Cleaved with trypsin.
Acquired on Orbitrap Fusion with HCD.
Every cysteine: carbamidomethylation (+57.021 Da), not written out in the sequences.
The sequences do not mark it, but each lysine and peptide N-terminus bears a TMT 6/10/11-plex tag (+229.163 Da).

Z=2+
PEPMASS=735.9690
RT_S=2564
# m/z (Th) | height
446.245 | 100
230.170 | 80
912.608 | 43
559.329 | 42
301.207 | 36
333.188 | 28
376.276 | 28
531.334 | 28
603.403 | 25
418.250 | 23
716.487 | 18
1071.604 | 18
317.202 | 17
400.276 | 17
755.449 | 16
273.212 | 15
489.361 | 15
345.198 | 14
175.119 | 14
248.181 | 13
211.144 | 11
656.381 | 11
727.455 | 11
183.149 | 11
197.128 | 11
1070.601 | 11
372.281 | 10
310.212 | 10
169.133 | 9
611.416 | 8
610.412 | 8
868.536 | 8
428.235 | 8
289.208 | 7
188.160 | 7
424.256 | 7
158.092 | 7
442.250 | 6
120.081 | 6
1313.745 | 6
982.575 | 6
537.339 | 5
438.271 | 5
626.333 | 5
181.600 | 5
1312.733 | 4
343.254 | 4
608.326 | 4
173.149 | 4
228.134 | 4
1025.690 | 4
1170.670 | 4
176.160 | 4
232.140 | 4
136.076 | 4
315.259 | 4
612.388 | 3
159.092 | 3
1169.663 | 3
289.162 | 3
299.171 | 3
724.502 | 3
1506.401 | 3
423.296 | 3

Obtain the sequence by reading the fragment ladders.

Neutral mass 1469.923 Da (precursor m/z 735.9690, 2+).

y series (read from the C-terminus; start 19.018, water plus a proton):
y1 376.276: +357.258 = K(+229.16)
y2 489.361: +113.085 = L/I
y3 603.403: +114.042 = N
y4 716.487: +113.084 = L/I
y6 912.608: +196.121 = a gap consistent with P + V
y7 1025.690: +113.082 = L/I
Intact peptide (MH+) less the final y ion: 445.24 = a gap consistent with D + T, or E + S, after taking off the terminal +229.16

b-ion ladder, read starting at the N-terminus, from a single proton (1.007):
b1 317.202: +316.195 = S with the terminal +229.16
b2 446.245: +129.043 = E
b3 559.329: +113.084 = L/I
b4 656.381: +97.052 = P
b5 755.449: +99.068 = V
b6 868.536: +113.087 = L/I
b7 982.575: +114.039 = N
Taking water and the last b ion from MH+ leaves 470.35 = a gap consistent with K(+229.16) + L/I

This spectrum was matched to SEIPVINLK, which has a computed mass of 1469.922 Da. Note that the steps do not separate L from I.

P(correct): 0.99
Marked peaks: 376.28 = y_1; 489.36 = y_2; 603.40 = y_3; 716.49 = y_4; 912.61 = y_6; 1025.69 = y_7; 317.20 = b_1; 446.25 = b_2; 559.33 = b_3; 656.38 = b_4; 755.45 = b_5; 868.54 = b_6; 982.58 = b_7; 428.24 = b_2-H2O; 289.21 = a_1; 418.25 = a_2; 531.33 = a_3; 727.46 = prec-NH3++; 169.13 = internal PV-CO; 183.15 = internal IP-CO; 197.13 = internal PV; 211.14 = internal IP; 228.13 = internal IN; 310.21 = internal IPV; 423.30 = internal IPVI; 424.26 = internal PVIN; 537.34 = internal PVINL; 230.17 = cleaved tag